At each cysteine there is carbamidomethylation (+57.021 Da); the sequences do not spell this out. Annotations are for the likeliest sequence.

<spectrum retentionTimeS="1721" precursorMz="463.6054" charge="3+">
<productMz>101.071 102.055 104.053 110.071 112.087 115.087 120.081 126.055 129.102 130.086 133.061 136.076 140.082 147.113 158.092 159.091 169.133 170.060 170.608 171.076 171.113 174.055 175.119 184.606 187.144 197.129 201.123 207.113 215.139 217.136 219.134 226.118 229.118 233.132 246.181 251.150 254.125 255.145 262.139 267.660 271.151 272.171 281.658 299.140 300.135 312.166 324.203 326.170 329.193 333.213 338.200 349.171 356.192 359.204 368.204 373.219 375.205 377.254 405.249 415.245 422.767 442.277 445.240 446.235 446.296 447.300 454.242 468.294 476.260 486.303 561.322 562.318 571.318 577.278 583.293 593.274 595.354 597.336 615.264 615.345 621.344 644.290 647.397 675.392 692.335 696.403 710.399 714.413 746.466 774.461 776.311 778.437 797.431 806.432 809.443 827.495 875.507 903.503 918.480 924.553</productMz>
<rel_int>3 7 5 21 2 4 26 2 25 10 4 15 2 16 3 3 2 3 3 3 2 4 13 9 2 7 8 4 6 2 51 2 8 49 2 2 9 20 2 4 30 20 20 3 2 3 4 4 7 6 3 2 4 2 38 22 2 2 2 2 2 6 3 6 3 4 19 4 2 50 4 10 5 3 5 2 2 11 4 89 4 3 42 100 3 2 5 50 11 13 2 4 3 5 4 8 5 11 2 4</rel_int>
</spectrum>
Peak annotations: {"y1": 175.119, "y2": 272.171, "y3": 373.219, "y4": 486.303, "y5": 615.345, "y6": 714.413, "y7": 827.495, "y8": 924.553, "b2": 271.151, "b3": 368.204, "b3++": 184.606, "b4++": 233.132, "b5++": 281.658, "b6": 675.392, "b6++": 338.200, "b7": 774.461, "b8": 903.503, "y1-NH3": 158.092, "y2-NH3": 255.145, "y3-NH3": 356.192, "y4-H2O": 468.294, "y5-H2O": 597.336, "y6-H2O": 696.403, "y7-H2O++": 405.249, "b2-NH3": 254.125, "b6-H2O++": 329.193, "a6": 647.397, "a7": 746.466, "a8": 875.507, "internal IT-CO": 187.144, "internal IT-H2O": 197.129, "internal VE-CO": 201.123, "internal IT": 215.139, "internal VE": 229.118, "Imm-E": 102.055, "Imm-R-NH3": 112.087}
Peptide call: NRPPPLVEITPR (prob. 99%)
Modified residues: none | Formula: C62H105N19O17 | Precursor mass error: +0.6 ppm | Intensity explained: 65% | Cleavages seen: 10 of 11 | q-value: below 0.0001 | From protein: Leiomodin-3 (LMOD3, Q0VAK6) | Organism: Homo sapiens | Order taken from the database: N1-R2

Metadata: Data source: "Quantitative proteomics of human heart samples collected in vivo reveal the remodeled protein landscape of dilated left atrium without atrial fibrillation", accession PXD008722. The biological material was derived from Homo sapiens. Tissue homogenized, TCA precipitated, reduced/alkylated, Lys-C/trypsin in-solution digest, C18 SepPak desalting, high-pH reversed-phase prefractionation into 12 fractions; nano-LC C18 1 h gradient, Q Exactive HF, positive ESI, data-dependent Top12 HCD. Proteolytic enzyme: trypsin. Precursors were fragmented using HCD.